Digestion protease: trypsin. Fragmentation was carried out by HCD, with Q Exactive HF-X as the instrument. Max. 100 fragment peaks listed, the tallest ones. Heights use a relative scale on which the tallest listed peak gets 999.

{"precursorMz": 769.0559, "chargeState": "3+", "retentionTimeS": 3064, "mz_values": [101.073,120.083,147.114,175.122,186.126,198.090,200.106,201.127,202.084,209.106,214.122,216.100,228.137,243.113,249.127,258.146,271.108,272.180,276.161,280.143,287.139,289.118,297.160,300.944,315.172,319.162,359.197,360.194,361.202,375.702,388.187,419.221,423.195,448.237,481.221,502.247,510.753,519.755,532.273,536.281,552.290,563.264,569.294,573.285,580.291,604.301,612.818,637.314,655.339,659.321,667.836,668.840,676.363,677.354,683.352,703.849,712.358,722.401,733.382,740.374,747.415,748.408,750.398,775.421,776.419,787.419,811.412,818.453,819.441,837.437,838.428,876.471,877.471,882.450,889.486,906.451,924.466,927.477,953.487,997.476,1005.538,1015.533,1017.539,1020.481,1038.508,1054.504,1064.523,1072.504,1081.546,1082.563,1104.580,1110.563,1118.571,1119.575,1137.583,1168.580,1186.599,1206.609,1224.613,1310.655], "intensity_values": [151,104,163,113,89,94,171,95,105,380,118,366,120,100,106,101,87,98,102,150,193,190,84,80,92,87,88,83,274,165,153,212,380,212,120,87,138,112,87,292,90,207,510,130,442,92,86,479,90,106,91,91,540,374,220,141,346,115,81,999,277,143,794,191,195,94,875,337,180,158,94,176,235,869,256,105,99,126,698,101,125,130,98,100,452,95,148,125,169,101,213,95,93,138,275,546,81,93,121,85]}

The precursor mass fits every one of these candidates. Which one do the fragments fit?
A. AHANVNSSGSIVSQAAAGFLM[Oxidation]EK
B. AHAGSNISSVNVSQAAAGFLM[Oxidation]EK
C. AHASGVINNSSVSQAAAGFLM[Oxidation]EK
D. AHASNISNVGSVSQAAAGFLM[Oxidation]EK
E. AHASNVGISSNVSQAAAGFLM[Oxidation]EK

E, sequence AHASNVGISSNVSQAAAGFLM[Oxidation]EK. The counts of b and y ions that match are 19 for A, 20 for B, 21 for C, 20 for D and 28 for E.

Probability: 99%
Peak assignments: 740.374 [y6], 811.412 [y7], 882.450 [y8], 750.398 [b8], 953.487 [y9], 1168.580 [y11], 569.294 [b12++], 637.314 [b7], 1038.508 [b11], 580.291 [b6], 423.195 [y3], 209.106 [b2], 216.100 [SQ internal], 712.358 [b15++], 818.453 [y8-CH4SO], 536.281 [y4], 747.415 [y7-CH4SO], 1137.583 [b12], 889.486 [y9-CH4SO], 683.352 [y5], 1104.580 [y11-CH4SO], 419.221 [b9++], 563.264 [b6-NH3], 287.139 [SQA internal], 289.118 [SSN internal], 200.106 [QA internal], 1081.546 [y10], 375.702 [b8++], 147.114 [y1], 837.437 [b9], 388.187 [SSNV internal], 101.073 [immonium Q], 280.143 [b3], 1064.523 [y10-NH3], 703.849 [b15-NH3++], 1119.575 [b12-H2O], 510.753 [b11-H2O++], 1224.613 [b13], 481.221 [b5], 214.122 [NV internal], 722.401 [a8], 519.755 [b11++], 202.084 [SN internal], 906.451 [b10-H2O], 120.083 [immonium F], 276.161 [y2], 258.146 [y2-H2O], 924.466 [b10], 201.127 [IS internal], 198.090 [SQ-H2O internal], 1206.609 [b13-H2O], 604.301 [b13-NH3++], 315.172 [VSQ internal], 667.836 [b14-H2O++], 186.126 [NV-CO internal], 359.197 [y3-CH4SO], 271.108 [SSN-H2O internal], 532.273 [y10-H2O++], 319.162 [b7++], 297.160 [VSQ-H2O internal]
Further peaks fit a co-eluting peptide: EFLNHTNTNINQTVIDWSR, charge 3, m/z 768.06; its peaks: 175.122 [y1], 448.237 [y3], 775.421 [y6], 876.471 [y7], 1118.571 [y9]